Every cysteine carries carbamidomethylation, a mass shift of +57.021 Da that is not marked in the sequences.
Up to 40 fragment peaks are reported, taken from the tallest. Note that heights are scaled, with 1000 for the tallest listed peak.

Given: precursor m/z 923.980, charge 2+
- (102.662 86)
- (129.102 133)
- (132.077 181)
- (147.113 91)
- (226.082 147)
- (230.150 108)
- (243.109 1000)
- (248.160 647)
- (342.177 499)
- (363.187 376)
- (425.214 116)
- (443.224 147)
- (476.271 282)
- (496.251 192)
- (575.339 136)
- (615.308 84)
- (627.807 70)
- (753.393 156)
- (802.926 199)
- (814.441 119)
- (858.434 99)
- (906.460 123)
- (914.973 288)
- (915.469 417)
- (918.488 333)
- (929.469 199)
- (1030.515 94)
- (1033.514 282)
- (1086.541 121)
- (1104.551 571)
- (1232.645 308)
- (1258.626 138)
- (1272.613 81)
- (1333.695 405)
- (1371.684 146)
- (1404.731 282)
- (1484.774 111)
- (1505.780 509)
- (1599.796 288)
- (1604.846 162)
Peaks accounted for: y1 at 147.11, y2 at 248.16, y3 at 363.19, y4 at 476.27, y5 at 575.34, y9 at 918.49, y10 at 1033.51, y11 at 1104.55, y12 at 1232.65, y13 at 1333.70, y14 at 1404.73, y15 at 1505.78, y15++ at 753.39, y16 at 1604.85, y16++ at 802.93, b2 at 243.11, b3 at 342.18, b4 at 443.22, b6 at 615.31, b8 at 814.44, b9 at 929.47, b13 at 1272.61, b14 at 1371.68, b15 at 1484.77, b16 at 1599.80, y1-H2O at 129.10, y2-H2O at 230.15, y11-H2O at 1086.54, b2-NH3 at 226.08, b4-H2O at 425.21, b5-H2O at 496.25, b13-H2O++ at 627.81, p-H2O++ at 914.97, p-NH3++ at 915.47
Putative peptide: NQVTATKADGGTQVIDTK
Confidence: 99%
Modifications: none; Elemental formula: C76H131N23O30; Monoisotopic mass: 1845.9432 Da; Bond coverage: 13 of 17; Organism: Homo sapiens; Order not shown by the fragments: N1-Q2, G10-Q13

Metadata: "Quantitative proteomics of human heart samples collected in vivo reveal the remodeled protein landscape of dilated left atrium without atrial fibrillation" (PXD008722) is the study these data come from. The sample analysed here came from Homo sapiens. Conditions of this sample: material: right atrium biopsy; clinical group: mitral valve regurgitation; fraction: 6. Digestion enzyme: trypsin. The instrument in this experiment was Q Exactive; ions were fragmented by HCD.